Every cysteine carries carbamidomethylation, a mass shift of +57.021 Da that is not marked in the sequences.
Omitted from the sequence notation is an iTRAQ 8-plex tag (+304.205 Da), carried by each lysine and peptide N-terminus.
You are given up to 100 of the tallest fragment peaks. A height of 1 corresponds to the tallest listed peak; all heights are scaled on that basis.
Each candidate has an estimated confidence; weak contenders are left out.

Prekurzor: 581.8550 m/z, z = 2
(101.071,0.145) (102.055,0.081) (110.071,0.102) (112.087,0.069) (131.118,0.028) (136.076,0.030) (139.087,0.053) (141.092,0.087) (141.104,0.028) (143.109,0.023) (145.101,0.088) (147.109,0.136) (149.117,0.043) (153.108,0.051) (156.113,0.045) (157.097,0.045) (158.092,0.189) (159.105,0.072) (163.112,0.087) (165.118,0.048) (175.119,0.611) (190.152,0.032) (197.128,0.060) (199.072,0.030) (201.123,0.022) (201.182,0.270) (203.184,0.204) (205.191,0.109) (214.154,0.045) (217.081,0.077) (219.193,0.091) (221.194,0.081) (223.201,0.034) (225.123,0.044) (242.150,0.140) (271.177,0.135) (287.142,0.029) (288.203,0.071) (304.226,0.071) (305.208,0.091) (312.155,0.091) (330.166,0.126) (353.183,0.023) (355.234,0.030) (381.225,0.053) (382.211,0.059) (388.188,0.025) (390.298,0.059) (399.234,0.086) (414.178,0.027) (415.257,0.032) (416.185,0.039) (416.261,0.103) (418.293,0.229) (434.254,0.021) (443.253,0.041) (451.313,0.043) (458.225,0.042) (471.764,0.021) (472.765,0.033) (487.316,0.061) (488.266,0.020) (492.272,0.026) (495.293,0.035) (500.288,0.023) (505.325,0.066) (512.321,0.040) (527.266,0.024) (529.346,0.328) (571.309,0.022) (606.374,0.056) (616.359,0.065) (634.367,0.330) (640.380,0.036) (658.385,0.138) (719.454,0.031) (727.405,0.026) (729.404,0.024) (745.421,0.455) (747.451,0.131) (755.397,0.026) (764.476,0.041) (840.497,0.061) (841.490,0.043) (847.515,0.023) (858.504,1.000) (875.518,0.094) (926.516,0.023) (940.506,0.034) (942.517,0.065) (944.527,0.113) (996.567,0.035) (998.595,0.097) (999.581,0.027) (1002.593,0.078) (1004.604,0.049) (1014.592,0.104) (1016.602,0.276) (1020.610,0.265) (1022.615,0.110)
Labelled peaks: 175.119 = y1 +R, 288.203 = y2 +L, 416.261 = y3 +Q, 529.346 = y4 +L, 658.385 = y5 +E, 745.421 = y6 +S, 418.293 = b1 +L, 505.325 = b2 +S, 634.367 = b3 +E, 747.451 = b4 +L, 875.518 = b5 +Q, 158.092 = y1-NH3, 271.177 = y2-NH3, 399.234 = y3-NH3, 512.321 = y4-NH3, 640.380 = y5-H2O, 727.405 = y6-H2O, 487.316 = b2-H2O, 616.359 = b3-H2O, 858.504 = b5-NH3, 390.298 = a1, 606.374 = a3, 847.515 = a5, 199.072 = int SE-H2O, 214.154 = int LQ-CO, 217.081 = int SE, 242.150 = int LQ, 312.155 = int SEL-H2O, 330.166 = int SEL, 355.234 = int LQL, 458.225 = int SELQ, 101.071 = imm Q, 102.055 = imm E, 112.087 = imm R-NH3
Top candidate: LSELQLR
Confidence in the match: very strong, 99%
Modified residues: only the fixed ones
Precursor mass error: -6.0 ppm
Explained intensity: 56%
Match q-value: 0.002
Measured neutral mass: 1161.695 Da

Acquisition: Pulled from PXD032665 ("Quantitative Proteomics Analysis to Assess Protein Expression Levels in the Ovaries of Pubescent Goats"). Species: Capra hircus. enzyme=trypsin. Data were collected on Q Exactive HF.